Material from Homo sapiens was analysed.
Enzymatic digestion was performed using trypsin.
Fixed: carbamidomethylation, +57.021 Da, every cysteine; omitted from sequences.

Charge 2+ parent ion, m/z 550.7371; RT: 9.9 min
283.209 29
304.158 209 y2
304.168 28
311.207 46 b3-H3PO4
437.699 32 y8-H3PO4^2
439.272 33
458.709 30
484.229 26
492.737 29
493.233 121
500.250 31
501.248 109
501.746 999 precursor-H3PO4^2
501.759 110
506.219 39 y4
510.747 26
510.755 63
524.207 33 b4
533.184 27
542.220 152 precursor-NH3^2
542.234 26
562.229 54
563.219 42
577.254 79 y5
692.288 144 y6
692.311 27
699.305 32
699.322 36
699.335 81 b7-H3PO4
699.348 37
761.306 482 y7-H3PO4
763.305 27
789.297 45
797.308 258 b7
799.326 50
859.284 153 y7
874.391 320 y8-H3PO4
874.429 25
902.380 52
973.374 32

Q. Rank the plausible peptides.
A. KLS[+79.9663]DASDER 0.99